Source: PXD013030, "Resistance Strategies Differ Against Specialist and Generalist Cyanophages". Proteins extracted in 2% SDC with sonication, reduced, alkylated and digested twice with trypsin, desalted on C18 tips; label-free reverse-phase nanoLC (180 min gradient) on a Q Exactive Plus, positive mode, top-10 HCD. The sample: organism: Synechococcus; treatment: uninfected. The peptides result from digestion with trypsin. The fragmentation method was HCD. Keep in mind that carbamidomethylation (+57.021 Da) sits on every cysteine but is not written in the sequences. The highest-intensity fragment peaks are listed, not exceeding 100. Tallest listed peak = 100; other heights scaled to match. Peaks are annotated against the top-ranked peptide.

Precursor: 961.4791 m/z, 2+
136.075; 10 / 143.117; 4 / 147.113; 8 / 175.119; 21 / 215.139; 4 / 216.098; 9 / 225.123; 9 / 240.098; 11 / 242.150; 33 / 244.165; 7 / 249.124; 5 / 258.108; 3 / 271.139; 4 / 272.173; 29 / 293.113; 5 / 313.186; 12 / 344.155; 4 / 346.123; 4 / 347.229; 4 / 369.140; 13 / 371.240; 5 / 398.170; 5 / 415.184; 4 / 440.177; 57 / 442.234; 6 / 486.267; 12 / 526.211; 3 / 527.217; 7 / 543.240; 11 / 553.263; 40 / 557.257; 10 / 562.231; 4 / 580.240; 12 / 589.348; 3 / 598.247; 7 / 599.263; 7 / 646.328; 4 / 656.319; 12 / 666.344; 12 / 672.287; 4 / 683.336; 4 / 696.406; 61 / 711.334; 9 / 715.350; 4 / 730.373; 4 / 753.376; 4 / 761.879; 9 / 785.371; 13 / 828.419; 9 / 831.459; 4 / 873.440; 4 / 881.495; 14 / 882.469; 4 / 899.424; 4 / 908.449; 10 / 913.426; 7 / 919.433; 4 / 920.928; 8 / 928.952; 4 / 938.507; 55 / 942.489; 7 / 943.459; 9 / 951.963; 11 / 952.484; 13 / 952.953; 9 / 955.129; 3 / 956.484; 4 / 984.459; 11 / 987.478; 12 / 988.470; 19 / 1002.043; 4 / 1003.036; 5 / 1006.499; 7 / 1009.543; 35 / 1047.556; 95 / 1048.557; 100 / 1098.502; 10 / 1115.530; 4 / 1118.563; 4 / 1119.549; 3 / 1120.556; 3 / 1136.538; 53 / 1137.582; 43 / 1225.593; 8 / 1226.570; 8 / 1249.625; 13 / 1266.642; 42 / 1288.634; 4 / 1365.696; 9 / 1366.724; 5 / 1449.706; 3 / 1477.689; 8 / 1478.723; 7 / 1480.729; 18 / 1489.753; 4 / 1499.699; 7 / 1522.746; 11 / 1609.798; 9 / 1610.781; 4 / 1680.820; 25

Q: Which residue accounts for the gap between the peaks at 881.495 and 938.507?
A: The match is glycine (G): gap 57.012, residue mass 57.021.

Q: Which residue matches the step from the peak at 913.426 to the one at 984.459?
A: Taking the difference yields 71.033, in agreement with alanine (A), residue mass 71.037.

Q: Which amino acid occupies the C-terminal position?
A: Arginine (R).

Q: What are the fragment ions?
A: 175.119 = y1, 272.173 = y2, 371.240 = y3, 486.267 = y4, 696.406 = y6, 881.495 = y8, 938.507 = y9, 1009.543 = y10, 1137.582 = y11, 1266.642 = y12, 1365.696 = y13, 1480.729 = y14, 1609.798 = y15, 1680.820 = y16, 242.150 = b2, 313.186 = b3, 442.234 = b4, 557.257 = b5, 656.319 = b6, 785.371 = b7, 913.426 = b8, 984.459 = b9, 1098.502 = b11, 1226.570 = b12, 1120.556 = y11-NH3, 1249.625 = y12-NH3, 225.123 = b2-NH3, 952.484 = precursor-H2O 2+, 952.953 = precursor-NH3 2+, 240.098 = int EQ-H2O, 258.108 = int EQ, 415.184 = int AEDV

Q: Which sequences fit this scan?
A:
  IQAEDVEQAGGQPIS[+27.9949]VPR (confidence 90%)